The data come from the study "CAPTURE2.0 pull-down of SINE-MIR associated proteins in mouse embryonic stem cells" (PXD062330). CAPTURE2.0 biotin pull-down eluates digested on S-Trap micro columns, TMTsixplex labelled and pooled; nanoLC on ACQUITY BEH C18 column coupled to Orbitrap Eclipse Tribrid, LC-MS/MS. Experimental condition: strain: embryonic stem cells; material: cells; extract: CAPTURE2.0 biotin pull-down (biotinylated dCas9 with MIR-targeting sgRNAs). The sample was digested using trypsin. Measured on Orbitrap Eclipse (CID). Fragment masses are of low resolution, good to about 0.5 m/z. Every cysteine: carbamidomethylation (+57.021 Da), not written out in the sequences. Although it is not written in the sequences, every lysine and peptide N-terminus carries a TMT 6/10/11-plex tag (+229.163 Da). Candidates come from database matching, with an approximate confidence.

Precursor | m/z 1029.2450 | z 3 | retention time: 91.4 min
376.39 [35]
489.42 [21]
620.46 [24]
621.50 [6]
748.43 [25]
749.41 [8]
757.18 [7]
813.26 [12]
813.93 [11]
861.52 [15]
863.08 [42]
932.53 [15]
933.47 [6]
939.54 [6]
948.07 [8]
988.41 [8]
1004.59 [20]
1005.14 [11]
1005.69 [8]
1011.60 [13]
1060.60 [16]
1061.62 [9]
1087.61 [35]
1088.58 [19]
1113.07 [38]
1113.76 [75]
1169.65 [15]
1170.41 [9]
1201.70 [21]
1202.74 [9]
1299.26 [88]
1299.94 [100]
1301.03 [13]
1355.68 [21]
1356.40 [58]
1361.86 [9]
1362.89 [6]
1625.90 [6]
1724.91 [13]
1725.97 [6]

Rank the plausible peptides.
EISQETAVNPVDIVSTLQALQMLK
Match confidence: 0.99

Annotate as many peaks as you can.
ion	m/z
y1	376.39
y2	489.42
y3	620.46
y3 isotope	621.50
y4	748.43
y4 isotope	749.41
b12 2+	757.18
b13 2+	813.26
y5	861.52
b14 2+	863.08
y6	932.53
y6 isotope	933.47
b16-H2O 2+	948.07
b7	988.41
b17-H2O 2+	1004.59
y7	1060.60
y7 isotope	1061.62
b8	1087.61
b8 isotope	1088.58
b19 2+	1113.07
b20 2+	1169.65
b9	1201.70
b9 isotope	1202.74
b22 2+	1299.26
y10	1361.86
y10 isotope	1362.89
b13	1625.90
b14	1724.91
b14 isotope	1725.97

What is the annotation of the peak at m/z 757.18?
The peak at m/z 757.18 is b12 2+: the first 12 residues (EISQETAVNPVD), charge 2+.

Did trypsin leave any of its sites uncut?
The peptide contains none.